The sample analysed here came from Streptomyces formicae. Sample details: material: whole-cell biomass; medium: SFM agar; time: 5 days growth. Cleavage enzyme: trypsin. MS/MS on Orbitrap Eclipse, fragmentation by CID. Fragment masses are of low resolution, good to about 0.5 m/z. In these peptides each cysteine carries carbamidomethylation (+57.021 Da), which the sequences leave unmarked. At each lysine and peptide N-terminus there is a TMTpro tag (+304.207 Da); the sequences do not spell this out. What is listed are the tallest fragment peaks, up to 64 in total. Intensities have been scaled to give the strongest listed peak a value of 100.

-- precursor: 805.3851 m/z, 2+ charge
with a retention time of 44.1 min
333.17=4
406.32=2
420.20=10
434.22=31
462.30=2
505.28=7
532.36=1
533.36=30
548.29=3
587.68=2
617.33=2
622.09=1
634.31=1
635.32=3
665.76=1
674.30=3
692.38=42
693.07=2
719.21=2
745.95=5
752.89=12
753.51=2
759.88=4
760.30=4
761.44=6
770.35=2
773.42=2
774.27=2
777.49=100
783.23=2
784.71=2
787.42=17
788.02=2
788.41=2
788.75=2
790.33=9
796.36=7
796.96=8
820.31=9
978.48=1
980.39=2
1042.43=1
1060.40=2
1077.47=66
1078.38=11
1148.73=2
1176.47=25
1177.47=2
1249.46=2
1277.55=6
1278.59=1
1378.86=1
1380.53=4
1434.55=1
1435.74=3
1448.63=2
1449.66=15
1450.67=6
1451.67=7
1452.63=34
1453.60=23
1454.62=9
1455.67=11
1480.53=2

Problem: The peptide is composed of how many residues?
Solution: A total of 11 residues.

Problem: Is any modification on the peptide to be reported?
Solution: No, none to report.

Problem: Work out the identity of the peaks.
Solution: y3 (333.17); y7 (820.31); y8 (980.39); y9 (1077.47); y10 (1176.47); b1 (434.22); b2 (533.36); b4 (790.33); b8 (1277.55); b10 (1435.74); y9-17 (1060.40); a1 (406.32); a2 (505.28); prec-18^2 (796.36); y9 13C (1078.38); y10 13C (1177.47); b8 13C (1278.59)

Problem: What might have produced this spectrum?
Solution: EVPCPTCEGTR
Match confidence: very strong, 99%
Not ruled out: none

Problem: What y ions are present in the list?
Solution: y3, y7, y8, y9 and y10.

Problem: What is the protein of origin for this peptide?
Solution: UvrABC system protein A (uvrA, A0A291Q5X3), residues 408 to 418.